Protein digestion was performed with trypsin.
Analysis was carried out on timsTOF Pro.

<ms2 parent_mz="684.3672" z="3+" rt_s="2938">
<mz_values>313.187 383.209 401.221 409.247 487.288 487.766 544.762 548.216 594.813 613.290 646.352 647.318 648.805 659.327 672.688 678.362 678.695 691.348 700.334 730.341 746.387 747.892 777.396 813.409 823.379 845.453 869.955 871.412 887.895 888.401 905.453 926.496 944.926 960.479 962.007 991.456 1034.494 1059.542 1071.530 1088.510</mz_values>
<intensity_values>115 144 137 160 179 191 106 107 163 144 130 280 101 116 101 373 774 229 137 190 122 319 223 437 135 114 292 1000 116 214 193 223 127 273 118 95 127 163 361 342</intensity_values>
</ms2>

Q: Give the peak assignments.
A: [(678.695, "parent-NH3+++"), (813.409, "y14++"), (678.362, "parent-H2O+++"), (747.892, "y13++"), (869.955, "y15++"), (647.318, "y5"), (960.479, "y8"), (691.348, "y12++"), (926.496, "y16++"), (487.766, "b9-H2O++"), (487.288, "y4"), (1059.542, "y9"), (594.813, "b11-H2O++"), (409.247, "b4-NH3"), (746.387, "y6"), (962.007, "y17++"), (313.187, "b3"), (845.453, "y7")]

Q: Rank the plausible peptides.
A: QALLMIGHQVDVVC(+57.02)PDKK (99%)

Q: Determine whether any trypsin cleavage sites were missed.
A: 1 missed, following K17.

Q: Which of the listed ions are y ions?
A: y4, y5, y6, y7, y8, y9, y12, y13, y14, y15, y16 and y17.

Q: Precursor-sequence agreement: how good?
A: From the calculated m/z, 684.3641, an error of +4.6 ppm follows.

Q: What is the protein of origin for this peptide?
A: DJ-1/PfpI domain-containing protein (BJG266_LOCUS27997, A0A815B3R4, Adineta steineri), residues 24 to 41.